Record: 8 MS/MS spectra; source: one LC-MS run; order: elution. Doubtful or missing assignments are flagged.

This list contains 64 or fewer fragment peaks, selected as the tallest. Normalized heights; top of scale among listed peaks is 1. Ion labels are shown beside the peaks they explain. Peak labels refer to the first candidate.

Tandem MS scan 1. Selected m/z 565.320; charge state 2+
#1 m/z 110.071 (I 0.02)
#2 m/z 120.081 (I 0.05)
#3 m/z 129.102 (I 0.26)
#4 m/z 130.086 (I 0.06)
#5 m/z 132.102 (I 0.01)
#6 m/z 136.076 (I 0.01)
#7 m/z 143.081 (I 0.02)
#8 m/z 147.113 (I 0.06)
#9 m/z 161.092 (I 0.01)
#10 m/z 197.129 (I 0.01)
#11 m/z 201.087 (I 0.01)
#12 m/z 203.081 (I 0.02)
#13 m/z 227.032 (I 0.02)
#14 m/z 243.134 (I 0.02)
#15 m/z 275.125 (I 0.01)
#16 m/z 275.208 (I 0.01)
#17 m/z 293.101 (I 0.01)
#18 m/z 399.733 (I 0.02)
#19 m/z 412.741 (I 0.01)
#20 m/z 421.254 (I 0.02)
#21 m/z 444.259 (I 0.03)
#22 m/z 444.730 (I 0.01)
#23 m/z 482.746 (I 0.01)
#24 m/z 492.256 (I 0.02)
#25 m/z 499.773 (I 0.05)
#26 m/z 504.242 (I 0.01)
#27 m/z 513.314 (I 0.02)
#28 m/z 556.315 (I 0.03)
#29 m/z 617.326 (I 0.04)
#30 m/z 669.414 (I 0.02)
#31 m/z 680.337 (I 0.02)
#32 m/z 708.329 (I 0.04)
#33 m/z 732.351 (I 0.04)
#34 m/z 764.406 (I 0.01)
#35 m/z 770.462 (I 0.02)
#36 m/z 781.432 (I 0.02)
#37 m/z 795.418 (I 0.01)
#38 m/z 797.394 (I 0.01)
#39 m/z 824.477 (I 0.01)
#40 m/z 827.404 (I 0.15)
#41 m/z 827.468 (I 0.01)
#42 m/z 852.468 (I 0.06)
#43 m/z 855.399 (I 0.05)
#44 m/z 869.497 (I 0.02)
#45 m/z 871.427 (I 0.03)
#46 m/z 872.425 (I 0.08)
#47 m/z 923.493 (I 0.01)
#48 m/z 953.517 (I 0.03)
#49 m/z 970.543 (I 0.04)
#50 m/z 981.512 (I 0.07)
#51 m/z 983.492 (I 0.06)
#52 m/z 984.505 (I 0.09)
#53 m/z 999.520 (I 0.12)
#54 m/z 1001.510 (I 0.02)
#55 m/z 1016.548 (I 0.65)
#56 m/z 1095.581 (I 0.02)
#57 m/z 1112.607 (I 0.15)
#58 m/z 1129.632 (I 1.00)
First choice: no peptide assigned

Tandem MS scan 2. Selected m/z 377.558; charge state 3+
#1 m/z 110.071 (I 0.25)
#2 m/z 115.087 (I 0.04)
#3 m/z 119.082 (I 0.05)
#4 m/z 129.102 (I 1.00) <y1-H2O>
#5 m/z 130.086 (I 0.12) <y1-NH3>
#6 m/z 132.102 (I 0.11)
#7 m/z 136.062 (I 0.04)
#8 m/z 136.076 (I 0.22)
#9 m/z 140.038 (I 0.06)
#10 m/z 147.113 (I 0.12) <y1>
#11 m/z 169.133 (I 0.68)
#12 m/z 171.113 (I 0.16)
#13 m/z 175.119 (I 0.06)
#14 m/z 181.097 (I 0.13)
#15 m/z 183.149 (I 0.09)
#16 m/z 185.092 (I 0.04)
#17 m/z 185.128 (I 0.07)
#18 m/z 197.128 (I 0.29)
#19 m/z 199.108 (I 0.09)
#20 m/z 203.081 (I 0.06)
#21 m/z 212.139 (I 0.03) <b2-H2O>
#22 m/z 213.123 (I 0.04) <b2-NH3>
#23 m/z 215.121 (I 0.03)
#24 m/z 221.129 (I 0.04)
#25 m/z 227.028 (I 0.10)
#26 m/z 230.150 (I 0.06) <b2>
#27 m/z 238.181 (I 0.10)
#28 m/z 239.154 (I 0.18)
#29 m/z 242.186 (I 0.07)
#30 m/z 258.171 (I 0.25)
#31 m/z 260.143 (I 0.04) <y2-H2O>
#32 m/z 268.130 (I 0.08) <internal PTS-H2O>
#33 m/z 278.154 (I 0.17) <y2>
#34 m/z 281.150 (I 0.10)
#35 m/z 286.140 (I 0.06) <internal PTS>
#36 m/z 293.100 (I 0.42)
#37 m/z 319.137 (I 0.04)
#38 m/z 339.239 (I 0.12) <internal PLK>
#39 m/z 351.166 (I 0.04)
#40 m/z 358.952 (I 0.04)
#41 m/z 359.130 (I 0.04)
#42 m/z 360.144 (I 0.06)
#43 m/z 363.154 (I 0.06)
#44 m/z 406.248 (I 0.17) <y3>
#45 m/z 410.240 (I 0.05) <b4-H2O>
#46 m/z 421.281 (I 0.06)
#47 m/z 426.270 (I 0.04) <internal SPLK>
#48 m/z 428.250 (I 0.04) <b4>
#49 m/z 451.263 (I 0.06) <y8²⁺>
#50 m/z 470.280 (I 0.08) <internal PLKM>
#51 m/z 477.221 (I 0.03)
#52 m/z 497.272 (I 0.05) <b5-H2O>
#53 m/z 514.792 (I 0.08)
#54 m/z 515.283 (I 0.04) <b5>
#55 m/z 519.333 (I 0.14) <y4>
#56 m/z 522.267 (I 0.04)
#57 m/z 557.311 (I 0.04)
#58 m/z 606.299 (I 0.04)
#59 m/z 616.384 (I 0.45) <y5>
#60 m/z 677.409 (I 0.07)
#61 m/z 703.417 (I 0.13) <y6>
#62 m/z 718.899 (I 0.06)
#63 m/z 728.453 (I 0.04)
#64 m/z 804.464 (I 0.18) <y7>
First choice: KTPTSPLKMK (99%)
Calculated monoisotopic mass: 1129.6529 Da; Species: Homo sapiens; Order taken from the database: K1-T2

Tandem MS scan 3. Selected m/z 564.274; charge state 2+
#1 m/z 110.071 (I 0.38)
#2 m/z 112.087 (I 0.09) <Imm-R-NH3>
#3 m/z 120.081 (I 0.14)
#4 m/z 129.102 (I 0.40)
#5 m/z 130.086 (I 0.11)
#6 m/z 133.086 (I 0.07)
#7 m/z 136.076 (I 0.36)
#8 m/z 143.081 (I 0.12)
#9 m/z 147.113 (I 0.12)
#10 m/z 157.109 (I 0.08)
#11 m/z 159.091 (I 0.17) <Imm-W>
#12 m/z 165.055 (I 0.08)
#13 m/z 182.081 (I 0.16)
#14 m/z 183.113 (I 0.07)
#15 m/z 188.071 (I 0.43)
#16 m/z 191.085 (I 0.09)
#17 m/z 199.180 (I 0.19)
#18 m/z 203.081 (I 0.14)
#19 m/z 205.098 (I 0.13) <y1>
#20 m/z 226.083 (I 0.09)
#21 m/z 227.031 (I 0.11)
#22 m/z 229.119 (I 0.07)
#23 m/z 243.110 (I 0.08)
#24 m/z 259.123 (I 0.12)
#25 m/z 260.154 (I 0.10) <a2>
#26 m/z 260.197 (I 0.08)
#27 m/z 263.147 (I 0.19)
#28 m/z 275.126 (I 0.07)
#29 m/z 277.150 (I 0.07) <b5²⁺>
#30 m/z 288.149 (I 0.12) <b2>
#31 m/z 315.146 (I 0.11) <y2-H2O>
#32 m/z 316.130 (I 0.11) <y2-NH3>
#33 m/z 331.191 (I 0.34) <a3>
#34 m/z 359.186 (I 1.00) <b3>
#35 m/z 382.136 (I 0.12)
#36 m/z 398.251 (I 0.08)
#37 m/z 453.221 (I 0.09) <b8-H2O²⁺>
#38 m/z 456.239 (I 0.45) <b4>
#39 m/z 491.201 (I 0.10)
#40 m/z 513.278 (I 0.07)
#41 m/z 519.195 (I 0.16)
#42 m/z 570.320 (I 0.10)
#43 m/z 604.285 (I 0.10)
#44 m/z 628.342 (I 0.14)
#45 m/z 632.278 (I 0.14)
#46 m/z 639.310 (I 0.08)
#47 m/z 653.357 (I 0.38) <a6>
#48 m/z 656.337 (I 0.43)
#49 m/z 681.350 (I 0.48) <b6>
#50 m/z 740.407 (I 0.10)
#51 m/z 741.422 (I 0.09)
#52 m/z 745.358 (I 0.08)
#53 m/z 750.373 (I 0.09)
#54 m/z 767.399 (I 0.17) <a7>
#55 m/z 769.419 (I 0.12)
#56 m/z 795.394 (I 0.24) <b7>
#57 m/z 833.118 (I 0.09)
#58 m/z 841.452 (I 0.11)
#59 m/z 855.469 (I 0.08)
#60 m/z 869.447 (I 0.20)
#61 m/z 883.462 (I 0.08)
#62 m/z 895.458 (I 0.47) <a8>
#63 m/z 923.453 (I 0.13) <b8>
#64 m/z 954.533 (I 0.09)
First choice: RMAPPQNQW (99%)
Calculated monoisotopic mass: 1126.5342 Da; Species: Homo sapiens; Order taken from the database: R1-M2

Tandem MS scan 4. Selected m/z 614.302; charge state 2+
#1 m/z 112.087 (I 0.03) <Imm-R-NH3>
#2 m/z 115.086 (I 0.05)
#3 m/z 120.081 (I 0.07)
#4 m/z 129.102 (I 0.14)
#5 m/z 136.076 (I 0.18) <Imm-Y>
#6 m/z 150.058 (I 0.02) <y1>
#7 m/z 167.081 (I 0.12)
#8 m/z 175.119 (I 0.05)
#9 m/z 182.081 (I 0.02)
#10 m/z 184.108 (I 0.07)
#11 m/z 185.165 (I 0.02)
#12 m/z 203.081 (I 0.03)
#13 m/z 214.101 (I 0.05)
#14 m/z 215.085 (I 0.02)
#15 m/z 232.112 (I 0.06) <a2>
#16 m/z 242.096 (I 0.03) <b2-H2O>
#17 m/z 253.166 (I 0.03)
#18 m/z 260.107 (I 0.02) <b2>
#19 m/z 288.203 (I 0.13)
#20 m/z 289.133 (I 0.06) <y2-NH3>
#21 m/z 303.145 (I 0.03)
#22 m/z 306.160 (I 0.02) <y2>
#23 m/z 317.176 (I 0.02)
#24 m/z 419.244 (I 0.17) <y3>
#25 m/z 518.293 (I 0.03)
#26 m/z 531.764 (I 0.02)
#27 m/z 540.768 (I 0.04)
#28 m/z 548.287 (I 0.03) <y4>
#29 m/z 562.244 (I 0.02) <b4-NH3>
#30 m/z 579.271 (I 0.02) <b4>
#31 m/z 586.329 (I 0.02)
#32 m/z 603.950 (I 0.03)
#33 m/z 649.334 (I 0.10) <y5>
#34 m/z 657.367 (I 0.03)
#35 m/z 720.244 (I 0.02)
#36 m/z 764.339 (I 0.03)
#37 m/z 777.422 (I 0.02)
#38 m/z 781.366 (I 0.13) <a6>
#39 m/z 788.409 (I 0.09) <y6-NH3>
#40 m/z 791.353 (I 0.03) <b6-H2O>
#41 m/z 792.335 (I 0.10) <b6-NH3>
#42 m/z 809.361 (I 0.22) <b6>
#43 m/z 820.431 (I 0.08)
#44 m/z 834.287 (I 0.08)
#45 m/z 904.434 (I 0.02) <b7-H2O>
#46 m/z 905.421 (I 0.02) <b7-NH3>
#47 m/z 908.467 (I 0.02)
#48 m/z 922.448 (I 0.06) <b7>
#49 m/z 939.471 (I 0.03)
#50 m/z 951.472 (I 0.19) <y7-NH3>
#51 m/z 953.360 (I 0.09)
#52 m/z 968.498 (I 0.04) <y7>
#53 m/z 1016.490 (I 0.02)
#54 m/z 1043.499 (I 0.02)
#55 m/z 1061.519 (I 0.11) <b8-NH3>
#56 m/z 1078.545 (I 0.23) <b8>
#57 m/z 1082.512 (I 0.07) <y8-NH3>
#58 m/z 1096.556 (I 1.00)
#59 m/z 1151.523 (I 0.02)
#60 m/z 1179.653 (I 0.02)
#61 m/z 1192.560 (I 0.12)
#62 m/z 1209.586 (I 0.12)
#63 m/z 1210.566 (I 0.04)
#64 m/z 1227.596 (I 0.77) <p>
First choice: QMYRTEIRM (99%)
Calculated monoisotopic mass: 1226.5900 Da; Species: Homo sapiens; Order taken from the database: Q1-M2, Y3-R4

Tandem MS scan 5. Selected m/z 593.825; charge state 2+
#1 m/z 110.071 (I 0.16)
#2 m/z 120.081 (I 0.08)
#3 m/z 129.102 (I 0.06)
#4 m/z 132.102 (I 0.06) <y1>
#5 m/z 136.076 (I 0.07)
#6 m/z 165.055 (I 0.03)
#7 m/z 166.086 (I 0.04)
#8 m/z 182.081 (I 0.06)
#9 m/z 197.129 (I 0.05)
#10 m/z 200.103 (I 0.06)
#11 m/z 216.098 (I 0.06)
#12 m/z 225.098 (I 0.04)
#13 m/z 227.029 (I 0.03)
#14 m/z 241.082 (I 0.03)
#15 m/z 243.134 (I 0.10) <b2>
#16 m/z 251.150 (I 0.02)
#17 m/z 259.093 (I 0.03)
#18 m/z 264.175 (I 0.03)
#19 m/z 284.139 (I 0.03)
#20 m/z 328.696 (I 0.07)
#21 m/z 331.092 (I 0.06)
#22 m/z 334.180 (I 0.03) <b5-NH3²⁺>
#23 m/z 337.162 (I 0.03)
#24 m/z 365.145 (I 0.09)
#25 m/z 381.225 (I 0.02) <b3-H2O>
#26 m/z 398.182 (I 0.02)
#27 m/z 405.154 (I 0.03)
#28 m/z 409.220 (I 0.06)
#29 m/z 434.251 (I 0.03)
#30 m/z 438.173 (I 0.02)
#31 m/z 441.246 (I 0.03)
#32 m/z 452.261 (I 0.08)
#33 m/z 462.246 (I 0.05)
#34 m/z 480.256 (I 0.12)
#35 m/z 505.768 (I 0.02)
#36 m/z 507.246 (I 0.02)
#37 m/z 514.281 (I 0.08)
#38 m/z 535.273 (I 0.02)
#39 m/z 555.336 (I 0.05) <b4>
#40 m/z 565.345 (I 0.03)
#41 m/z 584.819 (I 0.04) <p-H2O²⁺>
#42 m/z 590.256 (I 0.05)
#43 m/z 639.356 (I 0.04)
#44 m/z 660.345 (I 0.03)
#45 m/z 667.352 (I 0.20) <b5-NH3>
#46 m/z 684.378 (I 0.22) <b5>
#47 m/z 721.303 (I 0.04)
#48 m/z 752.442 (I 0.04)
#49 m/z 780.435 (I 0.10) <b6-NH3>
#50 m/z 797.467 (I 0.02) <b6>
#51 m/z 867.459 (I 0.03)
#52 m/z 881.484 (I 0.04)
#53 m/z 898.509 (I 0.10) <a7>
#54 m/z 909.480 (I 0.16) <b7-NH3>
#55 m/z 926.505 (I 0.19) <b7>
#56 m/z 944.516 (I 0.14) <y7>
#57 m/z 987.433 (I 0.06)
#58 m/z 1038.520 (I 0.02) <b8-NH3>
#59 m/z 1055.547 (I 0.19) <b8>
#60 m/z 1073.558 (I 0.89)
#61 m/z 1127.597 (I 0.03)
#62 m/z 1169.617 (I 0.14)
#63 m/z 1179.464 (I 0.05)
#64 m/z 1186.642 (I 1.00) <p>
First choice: ELRRELEEL (99%)
Calculated monoisotopic mass: 1185.6354 Da; Species: Homo sapiens; Order taken from the database: E1-L2

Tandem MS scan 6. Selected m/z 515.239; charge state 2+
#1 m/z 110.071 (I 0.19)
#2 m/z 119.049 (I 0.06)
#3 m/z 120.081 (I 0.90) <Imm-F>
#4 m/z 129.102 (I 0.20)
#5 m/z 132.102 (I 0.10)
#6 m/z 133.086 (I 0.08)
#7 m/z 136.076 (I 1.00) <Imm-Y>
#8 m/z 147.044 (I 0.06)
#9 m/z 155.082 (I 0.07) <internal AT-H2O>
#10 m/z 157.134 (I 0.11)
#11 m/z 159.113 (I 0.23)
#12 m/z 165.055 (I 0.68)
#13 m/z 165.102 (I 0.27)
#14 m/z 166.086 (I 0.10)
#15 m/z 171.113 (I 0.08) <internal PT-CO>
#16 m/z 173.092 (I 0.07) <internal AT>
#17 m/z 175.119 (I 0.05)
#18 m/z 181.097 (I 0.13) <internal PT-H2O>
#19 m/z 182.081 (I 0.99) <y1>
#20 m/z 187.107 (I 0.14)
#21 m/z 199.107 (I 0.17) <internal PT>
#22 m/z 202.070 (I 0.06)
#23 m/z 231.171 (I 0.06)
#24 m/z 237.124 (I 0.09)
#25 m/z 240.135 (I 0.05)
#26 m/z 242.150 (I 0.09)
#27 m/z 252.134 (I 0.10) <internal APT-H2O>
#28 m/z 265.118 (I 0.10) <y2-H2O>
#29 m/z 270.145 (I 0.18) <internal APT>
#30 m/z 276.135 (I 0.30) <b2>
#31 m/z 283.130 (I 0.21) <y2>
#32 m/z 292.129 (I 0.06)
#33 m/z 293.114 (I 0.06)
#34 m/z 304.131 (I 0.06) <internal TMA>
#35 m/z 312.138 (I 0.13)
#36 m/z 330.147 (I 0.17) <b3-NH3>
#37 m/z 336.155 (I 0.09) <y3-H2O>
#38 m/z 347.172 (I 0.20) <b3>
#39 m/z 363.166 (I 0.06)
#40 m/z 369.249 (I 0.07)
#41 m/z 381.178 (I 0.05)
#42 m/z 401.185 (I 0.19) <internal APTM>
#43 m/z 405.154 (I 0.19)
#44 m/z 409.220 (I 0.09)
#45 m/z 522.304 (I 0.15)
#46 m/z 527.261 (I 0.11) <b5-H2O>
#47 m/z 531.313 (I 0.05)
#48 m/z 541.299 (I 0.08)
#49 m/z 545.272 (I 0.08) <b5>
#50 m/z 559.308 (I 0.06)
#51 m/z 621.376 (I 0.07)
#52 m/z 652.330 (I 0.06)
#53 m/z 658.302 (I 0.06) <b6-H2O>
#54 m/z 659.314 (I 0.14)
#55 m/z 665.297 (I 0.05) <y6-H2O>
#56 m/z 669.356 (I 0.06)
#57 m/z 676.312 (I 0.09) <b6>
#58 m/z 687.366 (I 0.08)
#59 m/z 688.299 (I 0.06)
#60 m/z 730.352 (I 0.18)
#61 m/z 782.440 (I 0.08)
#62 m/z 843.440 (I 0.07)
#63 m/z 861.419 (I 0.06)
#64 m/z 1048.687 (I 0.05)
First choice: FQAPTMATY (99%)
Calculated monoisotopic mass: 1028.4637 Da; Species: Homo sapiens; Order taken from the database: F1-Q2, P4-T5
Probably co-isolated: SVLAYSFSR, charge 2, m/z 515.27; its peaks: y1 175.119, b2 187.107, y3 409.220, y5 659.314, y6 730.352, y7 843.440

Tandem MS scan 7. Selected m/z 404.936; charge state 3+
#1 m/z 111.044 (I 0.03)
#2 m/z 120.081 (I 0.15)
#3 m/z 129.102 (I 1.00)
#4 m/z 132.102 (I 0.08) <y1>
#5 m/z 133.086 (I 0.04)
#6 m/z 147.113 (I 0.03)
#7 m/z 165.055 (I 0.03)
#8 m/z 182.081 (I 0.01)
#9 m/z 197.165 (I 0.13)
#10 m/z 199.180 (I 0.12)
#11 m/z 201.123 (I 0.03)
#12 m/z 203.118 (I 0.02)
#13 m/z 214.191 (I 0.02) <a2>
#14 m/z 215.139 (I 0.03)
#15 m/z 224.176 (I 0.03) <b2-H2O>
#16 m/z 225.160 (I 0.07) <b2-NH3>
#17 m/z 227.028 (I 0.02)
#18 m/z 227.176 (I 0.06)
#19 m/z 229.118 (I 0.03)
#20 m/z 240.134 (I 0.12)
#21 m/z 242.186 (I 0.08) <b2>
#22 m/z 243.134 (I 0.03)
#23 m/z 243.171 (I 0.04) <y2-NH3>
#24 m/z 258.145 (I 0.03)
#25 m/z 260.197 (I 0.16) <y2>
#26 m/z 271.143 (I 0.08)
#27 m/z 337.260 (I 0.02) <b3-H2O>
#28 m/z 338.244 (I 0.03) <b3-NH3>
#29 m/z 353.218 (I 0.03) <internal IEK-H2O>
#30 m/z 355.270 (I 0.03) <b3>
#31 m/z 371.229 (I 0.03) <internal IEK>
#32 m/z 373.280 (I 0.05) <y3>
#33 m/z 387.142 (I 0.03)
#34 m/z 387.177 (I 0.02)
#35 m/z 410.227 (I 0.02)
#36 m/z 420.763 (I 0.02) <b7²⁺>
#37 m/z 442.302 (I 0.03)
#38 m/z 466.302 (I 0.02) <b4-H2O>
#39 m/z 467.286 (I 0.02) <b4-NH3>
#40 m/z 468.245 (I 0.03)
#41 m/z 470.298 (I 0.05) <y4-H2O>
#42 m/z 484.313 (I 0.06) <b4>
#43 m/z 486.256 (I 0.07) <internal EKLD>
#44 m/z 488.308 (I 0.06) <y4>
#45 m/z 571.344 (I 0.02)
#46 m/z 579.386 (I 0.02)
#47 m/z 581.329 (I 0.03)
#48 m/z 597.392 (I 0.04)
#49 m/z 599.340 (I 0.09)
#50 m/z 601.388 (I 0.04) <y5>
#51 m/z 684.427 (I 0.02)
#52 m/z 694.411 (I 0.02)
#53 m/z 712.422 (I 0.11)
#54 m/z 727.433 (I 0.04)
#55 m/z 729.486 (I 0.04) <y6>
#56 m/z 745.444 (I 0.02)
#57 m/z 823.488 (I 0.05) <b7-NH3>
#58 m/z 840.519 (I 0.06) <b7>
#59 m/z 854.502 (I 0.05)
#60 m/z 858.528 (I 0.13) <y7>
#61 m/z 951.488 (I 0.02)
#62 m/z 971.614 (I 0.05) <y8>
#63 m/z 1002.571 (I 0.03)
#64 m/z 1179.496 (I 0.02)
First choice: KLIEKLDIKL (99%)
Calculated monoisotopic mass: 1211.7853 Da; Species: Homo sapiens; Order taken from the database: K1-L2

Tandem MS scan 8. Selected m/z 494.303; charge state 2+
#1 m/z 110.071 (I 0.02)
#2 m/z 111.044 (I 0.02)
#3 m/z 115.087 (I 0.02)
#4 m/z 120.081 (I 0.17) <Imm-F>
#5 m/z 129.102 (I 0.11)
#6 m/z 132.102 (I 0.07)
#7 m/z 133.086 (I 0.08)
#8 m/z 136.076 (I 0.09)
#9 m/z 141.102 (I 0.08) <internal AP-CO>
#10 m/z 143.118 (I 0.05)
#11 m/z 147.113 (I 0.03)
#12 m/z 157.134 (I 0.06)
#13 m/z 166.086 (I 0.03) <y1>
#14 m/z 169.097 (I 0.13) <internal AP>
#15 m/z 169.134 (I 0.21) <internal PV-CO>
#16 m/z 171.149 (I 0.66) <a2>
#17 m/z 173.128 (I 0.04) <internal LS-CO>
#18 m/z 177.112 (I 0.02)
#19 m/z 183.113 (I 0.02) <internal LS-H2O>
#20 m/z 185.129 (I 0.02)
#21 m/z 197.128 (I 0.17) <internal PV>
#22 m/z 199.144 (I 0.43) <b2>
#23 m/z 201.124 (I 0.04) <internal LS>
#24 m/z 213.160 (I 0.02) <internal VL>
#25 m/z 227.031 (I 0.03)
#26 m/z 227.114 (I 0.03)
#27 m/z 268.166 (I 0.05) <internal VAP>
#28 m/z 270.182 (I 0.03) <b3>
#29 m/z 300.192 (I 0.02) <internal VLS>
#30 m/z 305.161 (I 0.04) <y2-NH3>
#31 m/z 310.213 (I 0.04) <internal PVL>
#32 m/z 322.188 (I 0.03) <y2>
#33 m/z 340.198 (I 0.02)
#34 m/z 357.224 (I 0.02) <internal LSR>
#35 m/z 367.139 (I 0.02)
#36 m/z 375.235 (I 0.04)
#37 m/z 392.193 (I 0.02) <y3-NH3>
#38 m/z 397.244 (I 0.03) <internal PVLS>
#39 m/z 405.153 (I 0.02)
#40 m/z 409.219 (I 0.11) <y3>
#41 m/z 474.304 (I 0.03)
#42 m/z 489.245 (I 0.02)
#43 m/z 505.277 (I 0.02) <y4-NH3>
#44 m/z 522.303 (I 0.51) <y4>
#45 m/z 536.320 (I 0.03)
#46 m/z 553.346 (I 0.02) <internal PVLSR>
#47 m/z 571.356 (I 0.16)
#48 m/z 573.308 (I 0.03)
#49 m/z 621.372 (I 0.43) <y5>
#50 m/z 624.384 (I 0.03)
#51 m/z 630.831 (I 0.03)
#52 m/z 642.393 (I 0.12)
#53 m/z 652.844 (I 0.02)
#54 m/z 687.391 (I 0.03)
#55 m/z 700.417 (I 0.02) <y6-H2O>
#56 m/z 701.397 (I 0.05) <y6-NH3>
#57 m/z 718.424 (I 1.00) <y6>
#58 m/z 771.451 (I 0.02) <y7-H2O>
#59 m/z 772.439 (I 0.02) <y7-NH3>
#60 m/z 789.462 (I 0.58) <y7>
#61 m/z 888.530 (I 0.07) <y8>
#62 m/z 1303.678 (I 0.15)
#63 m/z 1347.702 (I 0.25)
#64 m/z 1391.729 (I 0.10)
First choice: VVAPVLSRF (99%)
Calculated monoisotopic mass: 986.5913 Da; Species: Homo sapiens; Order taken from the database: none

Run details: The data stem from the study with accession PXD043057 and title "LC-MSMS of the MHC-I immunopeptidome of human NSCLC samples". This one is from Homo sapiens. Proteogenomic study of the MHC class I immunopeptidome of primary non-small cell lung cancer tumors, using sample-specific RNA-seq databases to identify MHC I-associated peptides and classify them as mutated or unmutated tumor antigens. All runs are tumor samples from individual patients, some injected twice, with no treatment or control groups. Recorded for this sample: material: lung tumor tissue; clinical group: non-small cell lung carcinoma; extract: MHC class I immunoprecipitation (W6/32), eluted peptides. There was no protease digestion in this experiment. The instrument in this experiment was orbitrap.